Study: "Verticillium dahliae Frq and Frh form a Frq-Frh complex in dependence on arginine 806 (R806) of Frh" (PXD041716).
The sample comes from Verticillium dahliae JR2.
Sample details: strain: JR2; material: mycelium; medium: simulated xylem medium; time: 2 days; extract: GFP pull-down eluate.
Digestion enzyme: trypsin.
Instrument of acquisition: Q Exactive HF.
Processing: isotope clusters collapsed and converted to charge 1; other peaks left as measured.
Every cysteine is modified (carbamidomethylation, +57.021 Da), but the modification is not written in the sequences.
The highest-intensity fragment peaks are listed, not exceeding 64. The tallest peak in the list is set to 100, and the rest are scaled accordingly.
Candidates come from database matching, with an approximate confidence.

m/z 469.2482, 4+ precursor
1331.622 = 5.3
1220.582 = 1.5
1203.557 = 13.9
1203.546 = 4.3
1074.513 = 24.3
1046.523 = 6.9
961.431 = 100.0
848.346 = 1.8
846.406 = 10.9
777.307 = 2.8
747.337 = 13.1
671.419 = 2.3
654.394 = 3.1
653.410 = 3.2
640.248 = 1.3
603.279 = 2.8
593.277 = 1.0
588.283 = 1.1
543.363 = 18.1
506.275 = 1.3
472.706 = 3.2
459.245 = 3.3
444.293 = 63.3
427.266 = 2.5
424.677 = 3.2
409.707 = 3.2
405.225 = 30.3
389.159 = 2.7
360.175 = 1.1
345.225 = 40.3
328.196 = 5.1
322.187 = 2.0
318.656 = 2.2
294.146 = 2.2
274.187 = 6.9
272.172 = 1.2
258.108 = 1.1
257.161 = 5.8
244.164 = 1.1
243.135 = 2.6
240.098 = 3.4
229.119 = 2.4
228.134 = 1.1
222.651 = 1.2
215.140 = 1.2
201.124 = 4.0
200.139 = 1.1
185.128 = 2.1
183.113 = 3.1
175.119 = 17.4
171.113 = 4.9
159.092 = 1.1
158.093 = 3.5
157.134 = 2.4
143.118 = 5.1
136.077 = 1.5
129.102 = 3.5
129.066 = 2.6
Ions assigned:
| m/z | ion |
|---|---|
| 143.118 | int VA-CO |
| 157.134 | a2 |
| 158.093 | y1-NH3 |
| 171.113 | int VA |
| 175.119 | y1 |
| 185.128 | b2 |
| 200.139 | int QV-CO |
| 201.124 | int DL-CO |
| 215.140 | int LE-CO |
| 222.651 | y4++ |
| 228.134 | int QV |
| 229.119 | int DL |
| 240.098 | int EQ-H2O |
| 243.135 | int LE |
| 257.161 | y2-NH3 |
| 258.108 | int EQ |
| 274.187 | y2 |
| 322.187 | b3 |
| 328.196 | y3-NH3 |
| 345.225 | y3 |
| 427.266 | y4-NH3 |
| 444.293 | y4 |
| 459.245 | b4 |
| 472.706 | b8-NH3++ |
| 506.275 | y9-NH3++ |
| 543.363 | y5 |
| 593.277 | b10-H2O++ |
| 654.394 | y6-NH3 |
| 671.419 | y6 |
| 747.337 | b6 |
| 846.406 | b7 |
| 961.431 | b8 |
| 1046.523 | a9 |
| 1074.513 | b9 |
| 1203.557 | b10 |
| 1331.622 | b11 |
ID: IAHHCQVDLEQVVAVR
Conf.: 0.99
Formula: C80H132N26O24S
Error: +0.4 ppm
From protein: CTP synthase (BJF96_g10415, A0A2J8DRB2)
Location: 228-243
Protein's organism: Verticillium dahliae
Measured neutral mass: 1872.964 Da